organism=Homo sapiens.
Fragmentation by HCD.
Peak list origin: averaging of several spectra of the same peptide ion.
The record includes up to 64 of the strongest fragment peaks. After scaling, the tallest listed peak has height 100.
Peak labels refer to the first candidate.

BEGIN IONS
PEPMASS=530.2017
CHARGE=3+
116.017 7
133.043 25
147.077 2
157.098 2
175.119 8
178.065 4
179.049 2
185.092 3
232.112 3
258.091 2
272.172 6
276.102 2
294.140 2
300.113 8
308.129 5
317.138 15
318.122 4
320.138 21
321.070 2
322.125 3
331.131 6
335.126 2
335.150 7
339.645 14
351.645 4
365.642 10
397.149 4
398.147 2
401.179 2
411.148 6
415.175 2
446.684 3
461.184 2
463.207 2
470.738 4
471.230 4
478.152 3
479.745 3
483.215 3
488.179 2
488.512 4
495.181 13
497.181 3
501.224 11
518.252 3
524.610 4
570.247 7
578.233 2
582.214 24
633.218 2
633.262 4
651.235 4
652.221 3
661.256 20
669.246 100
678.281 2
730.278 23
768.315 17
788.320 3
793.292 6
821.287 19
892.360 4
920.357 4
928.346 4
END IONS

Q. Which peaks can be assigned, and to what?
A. 133.043 a1; 157.098 internal PS-CO; 175.119 y1; 185.092 internal PS; 300.113 b2-NH3; 317.138 b2; 318.122 y2-NH3; 321.070 internal C[+57.0215]C[+57.0215]; 322.125 b5-H2O++; 331.131 b5++; 335.126 y5++; 335.150 y2; 411.148 b6++; 478.152 y3-NH3; 483.215 b4-H2O; 495.181 y3; 501.224 b4; 582.214 y4; 633.262 a5; 651.235 y5-H2O; 652.221 y5-NH3; 661.256 b5; 669.246 y5; 768.315 y6; 793.292 a6; 821.287 b6; 892.360 a7; 920.357 b7; 928.346 y7

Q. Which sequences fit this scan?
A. C[+57.0215]RPSC[+57.0215]C[+57.0215]VSSC[+57.0215]C[+57.0215]R [confident, 99%]

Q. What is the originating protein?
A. Keratin-associated protein 4-2 (KRTAP4-2, Q9BYR5), residues 36 to 47; it is shared, with other genes numbering 5.

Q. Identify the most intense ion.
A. Peak at m/z 669.246, assigned y5: the last 5 residues (SSCCR), charge 1+.

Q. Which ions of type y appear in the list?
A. y1, y2, y3, y4, y5, y6 and y7.

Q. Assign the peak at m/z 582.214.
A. The peak at m/z 582.214 comes from y4, that is, the last 4 residues (SCCR), charge 1+.